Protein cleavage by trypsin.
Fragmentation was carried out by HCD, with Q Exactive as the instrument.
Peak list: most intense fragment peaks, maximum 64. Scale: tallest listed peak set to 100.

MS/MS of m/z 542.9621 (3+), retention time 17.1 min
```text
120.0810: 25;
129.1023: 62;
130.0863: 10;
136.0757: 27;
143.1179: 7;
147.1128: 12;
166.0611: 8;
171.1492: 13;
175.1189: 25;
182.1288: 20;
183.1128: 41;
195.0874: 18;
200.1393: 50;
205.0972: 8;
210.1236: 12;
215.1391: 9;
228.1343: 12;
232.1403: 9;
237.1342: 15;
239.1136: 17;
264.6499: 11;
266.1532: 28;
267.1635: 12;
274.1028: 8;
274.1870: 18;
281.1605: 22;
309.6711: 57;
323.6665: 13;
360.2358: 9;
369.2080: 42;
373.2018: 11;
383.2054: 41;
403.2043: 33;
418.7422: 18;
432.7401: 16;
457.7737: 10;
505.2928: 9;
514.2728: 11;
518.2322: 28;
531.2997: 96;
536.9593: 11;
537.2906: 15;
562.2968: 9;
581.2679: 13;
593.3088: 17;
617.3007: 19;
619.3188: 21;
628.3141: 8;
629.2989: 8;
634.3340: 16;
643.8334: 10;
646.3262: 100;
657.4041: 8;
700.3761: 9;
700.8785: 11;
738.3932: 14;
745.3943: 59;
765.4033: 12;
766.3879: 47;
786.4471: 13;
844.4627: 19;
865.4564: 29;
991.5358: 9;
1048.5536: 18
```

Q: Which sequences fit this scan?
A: QVLTHGFVVDGNGRK
Est. probability: 0.99

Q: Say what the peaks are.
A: 120.0810 (imm F) | 129.1023 (y1-H2O+) | 130.0863 (y1-NH3+) | 147.1128 (y1+) | 195.0874 (HG internal) | 200.1393 (a2+) | 205.0972 (GF internal) | 210.1236 (b2-H2O+) | 215.1391 (LT internal) | 228.1343 (b2+) | 239.1136 (TH internal) | 266.1532 (y5++) | 281.1605 (b5-H2O++) | 309.6711 (b6-H2O++) | 323.6665 (y6++) | 360.2358 (y3+) | 373.2018 (y7++) | 383.2054 (b7-H2O++) | 432.7401 (b8-H2O++) | 514.2728 (y5-NH3+) | 531.2997 (y5+) | 536.9593 (precursor-H2O+++) | 537.2906 (precursor-NH3+++) | 562.2968 (b5-NH3+) | 593.3088 (y11++) | 619.3188 (b6-NH3+) | 628.3141 (y6-H2O+) | 629.2989 (y6-NH3+) | 643.8334 (y12++) | 646.3262 (y6+) | 700.3761 (y13++) | 700.8785 (y13++ iso1) | 745.3943 (y7+) | 765.4033 (b7-H2O+) | 766.3879 (b7-NH3+) | 844.4627 (y8+) | 865.4564 (b8-NH3+) | 991.5358 (y9+) | 1048.5536 (y10+)

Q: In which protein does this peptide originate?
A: Isoleucine--tRNA ligase (ileS, B6EMY6), residues 603 to 617.

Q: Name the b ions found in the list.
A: b2.